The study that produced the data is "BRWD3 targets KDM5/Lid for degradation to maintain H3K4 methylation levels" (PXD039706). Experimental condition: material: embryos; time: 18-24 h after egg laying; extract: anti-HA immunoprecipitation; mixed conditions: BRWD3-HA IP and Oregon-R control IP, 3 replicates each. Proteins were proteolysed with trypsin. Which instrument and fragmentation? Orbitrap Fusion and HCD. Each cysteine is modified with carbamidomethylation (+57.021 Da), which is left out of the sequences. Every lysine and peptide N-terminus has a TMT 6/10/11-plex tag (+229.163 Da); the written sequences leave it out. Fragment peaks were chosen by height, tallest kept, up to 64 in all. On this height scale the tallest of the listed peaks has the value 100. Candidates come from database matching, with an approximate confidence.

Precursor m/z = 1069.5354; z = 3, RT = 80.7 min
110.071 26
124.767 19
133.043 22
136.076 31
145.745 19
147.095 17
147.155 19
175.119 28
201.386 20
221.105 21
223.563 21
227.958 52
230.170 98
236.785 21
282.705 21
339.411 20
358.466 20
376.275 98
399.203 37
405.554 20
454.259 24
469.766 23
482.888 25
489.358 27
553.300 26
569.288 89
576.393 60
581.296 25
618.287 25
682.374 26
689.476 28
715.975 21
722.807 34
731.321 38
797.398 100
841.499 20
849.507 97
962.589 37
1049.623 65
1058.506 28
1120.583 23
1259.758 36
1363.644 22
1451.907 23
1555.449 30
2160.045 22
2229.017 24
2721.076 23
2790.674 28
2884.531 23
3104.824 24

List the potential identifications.
SHDIDFNCQDINGDSPLSLCLSLK 99%

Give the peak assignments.
110.071 imm. H; 133.043 imm. C(cam); 230.170 cleaved tag; 376.275 y1; 399.203 b5(2+); 454.259 b2; 489.358 y2; 569.288 b3; 576.393 y3; 682.374 b4; 689.476 y4; 722.807 b10-NH3(2+); 731.321 b10(2+); 797.398 b5; 849.507 y5; 962.589 y6; 1049.623 y7; 1058.506 b7; 1259.758 y9

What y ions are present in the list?
y1, y2, y3, y4, y5, y6, y7 and y9.

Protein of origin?
Uncharacterized protein, isoform C (BEST:GM10035, Q7PLP5), residues 530 to 553 (not unique: other genes encoding it, 4).